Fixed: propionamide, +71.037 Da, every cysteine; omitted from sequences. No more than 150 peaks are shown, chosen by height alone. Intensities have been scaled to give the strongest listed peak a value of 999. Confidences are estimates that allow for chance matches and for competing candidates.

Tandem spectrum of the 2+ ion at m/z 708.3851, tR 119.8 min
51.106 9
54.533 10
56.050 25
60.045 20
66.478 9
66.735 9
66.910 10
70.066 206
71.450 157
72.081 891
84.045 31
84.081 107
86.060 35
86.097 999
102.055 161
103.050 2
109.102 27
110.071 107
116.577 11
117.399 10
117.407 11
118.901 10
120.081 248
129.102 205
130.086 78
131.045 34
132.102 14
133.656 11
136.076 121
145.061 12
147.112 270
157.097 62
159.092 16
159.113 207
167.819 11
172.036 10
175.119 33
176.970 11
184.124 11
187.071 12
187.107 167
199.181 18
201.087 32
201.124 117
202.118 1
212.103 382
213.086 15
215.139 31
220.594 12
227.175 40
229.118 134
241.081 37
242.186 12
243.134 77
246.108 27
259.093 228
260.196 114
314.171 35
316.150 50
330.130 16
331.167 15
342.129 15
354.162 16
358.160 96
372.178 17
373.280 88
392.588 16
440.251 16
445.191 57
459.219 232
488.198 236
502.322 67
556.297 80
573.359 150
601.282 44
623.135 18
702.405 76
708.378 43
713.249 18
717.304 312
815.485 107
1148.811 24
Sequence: [+43.0058]-SVEELLEAELLK
ID confidence: likely, 75%
Next best: none
Peak assignments:
| m/z | ion |
|---|---|
| 60.045 | immonium S |
| 72.081 | immonium V |
| 84.045 | immonium E-H2O |
| 84.081 | immonium K-NH3 |
| 86.097 | immonium L/I |
| 102.055 | immonium E |
| 103.050 | a1 |
| 129.102 | y1-H2O |
| 130.086 | y1-NH3 |
| 131.045 | b1 |
| 147.112 | y1 |
| 199.181 | int(LL-CO) |
| 201.087 | int(EA) |
| 201.124 | int(VE-CO) |
| 202.118 | a2 |
| 212.103 | b2-H2O |
| 215.139 | int(EL-CO) |
| 227.175 | int(LL) |
| 229.118 | int(VE) |
| 241.081 | int(EE-H2O) |
| 242.186 | y2-H2O |
| 243.134 | int(EL) |
| 259.093 | int(EE) |
| 260.196 | y2 |
| 314.171 | int(LEA) |
| 330.130 | int(EAE) |
| 358.160 | int(VEE) |
| 372.178 | int(EEL) |
| 373.280 | y3 |
| 488.198 | b4 |
| 502.322 | y4 |
| 573.359 | y5 |
| 601.282 | b5 |
| 702.405 | y6 |
| 708.378 | p^2+ |
| 815.485 | y7 |

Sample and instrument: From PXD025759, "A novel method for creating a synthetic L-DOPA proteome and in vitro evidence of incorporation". Sample species: Homo sapiens. Experimental condition: strain: SH-SY5Y; material: cell lysate tryptic digest (pooled, untreated cells); treatment: tyrosinase conversion; dose: tyrosinase:peptide 1:1. The protease here was trypsin. The instrument in this experiment was Q Exactive.